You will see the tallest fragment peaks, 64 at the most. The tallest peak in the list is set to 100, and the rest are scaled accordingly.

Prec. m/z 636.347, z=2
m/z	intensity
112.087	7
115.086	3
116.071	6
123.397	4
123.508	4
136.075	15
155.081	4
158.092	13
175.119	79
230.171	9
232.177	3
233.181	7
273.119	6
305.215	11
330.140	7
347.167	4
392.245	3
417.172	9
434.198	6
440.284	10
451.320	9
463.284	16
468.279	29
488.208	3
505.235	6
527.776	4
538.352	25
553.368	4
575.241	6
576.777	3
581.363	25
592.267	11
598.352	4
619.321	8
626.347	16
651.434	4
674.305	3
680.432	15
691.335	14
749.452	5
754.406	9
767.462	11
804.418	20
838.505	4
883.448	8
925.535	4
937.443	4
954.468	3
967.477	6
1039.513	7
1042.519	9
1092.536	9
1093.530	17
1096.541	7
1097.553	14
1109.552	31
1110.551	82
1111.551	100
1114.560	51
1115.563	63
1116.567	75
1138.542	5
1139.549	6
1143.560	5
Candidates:
1. (+304.21)-YIVSASGDR (very strong)
PTMs: a TMTpro tag on the N-terminus
Molecular formula: C49[13C]7H91N13[15N]2O18
Calculated monoisotopic mass: 1270.6842 Da
Cleavages seen: 7 of 8
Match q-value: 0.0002
Measured neutral mass: 1270.679 Da
Residues the ladder does not order: G7-D8
Interpreted peaks:
175.119,y1
468.279,b1
581.363,b2
804.418,y8
136.075,immonium Y
680.432,b3
691.335,y7
158.092,y1-NH3
592.267,y6
305.215,intact tag
767.462,b4
440.284,a1
417.172,y4-NH3
330.140,y3-NH3
112.087,immonium R-NH3
273.119,y2-NH3
505.235,y5
434.198,y4
575.241,y6-NH3
749.452,b4-H2O
553.368,a2
838.505,b5
347.167,y3
925.535,b6
488.208,y5-NH3
674.305,y7-NH3

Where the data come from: The origin of the sample is Homo sapiens. The study extends TMTpro isobaric tagging to a 35-plex set by adding deuterium-containing reporter variants, normalising non-deuterated and deuterated channels as separate sub-plexes joined by a bridge channel. The approach was applied to compare protein expression between human cell lines and to a cysteine chemoproteomics experiment for compounds binding Pin1 cysteine-113. Enzymatic digestion was performed using trypsin. Frag. method: HCD.